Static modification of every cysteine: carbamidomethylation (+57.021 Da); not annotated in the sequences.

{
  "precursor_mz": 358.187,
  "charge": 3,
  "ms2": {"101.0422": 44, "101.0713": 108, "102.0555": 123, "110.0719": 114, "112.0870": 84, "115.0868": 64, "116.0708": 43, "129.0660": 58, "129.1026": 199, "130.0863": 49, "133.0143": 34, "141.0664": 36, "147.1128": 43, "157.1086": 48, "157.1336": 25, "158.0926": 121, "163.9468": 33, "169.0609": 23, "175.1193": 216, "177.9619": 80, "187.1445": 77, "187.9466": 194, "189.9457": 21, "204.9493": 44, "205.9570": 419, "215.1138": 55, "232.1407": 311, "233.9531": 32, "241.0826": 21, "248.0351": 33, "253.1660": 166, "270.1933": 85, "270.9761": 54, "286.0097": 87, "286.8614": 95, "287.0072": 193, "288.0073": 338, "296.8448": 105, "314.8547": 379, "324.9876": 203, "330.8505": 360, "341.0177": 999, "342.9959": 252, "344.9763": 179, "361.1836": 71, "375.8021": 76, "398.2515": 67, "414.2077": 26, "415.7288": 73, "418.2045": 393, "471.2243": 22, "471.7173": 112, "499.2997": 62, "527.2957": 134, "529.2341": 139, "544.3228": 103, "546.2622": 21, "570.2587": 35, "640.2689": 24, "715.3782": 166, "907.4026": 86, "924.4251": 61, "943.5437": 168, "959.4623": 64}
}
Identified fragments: 175.1193: y1 +R, 232.1407: y2 +G, 361.1836: y3 +E, 418.2045: y4 +G, 546.2622: y5 +Q, 959.4623: y8 +RQE, 270.1933: b2 +IR, 398.2515: b3 +Q, 527.2957: b4 +E, 157.1086: y1-H2O, 158.0926: y1-NH3, 215.1138: y2-NH3, 529.2341: y5-NH3, 253.1660: b2-NH3, 499.2997: a4, 414.2077: internal RQE, 101.0713: imm. Q, 102.0555: imm. E, 112.0870: imm. R-NH3
First choice: IRQEQGEGR, near certain
Modifications: none
Calculated monoisotopic mass: 1071.5421 Da
Matched intensity: 28%
Bonds covered: 8 of 8
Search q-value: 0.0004
Order not fixed by the main ion series: none

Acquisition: Proteolysis was carried out with trypsin. Spectra were acquired on Orbitrap Fusion. Charge deconvolution was applied to those fragments whose charge was readable.